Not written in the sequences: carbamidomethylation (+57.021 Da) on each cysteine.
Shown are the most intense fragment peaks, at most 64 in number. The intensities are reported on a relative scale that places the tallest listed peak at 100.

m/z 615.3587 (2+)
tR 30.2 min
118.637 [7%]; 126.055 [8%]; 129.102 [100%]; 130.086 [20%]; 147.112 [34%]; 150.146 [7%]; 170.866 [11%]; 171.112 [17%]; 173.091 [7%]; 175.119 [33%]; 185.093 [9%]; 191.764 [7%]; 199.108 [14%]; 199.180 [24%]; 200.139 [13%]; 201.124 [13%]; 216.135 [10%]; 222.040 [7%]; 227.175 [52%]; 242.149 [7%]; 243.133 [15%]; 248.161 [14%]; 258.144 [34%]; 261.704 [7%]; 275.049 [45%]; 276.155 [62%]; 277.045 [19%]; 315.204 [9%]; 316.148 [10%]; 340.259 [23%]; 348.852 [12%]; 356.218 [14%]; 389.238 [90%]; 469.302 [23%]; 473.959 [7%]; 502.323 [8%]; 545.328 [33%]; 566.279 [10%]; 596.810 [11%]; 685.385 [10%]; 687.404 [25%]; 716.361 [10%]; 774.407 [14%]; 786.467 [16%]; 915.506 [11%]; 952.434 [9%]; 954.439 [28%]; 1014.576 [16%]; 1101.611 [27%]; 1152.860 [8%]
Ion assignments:
147.11	y1 +K
248.16	y2 +T
545.33	y5 +PVT
687.40	y7 +AA
786.47	y8 +V
915.51	y9 +E
1014.58	y10 +V
1101.61	y11 +S
216.14	b2 +KS
315.20	b3 +V
685.39	b7
129.10	y1-H2O
130.09	y1-NH3
199.11	b2-NH3
242.15	internal VAA
316.15	internal SVE
Assignment: KSVEVAAPVTTK
Assignment confidence: 99%
Elemental formula: C54H96N14O18 | Monoisotopic mass: 1228.7027 Da | Mass error: +0.1 ppm | Intensity explained: 35% | Neutral mass: 1228.703 Da

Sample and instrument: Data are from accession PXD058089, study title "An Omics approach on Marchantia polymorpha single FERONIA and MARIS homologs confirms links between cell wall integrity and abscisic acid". Sample organism: Marchantia polymorpha. Cleavage enzyme: trypsin. Tandem mass spectra were obtained on Q Exactive Plus by means of HCD fragmentation.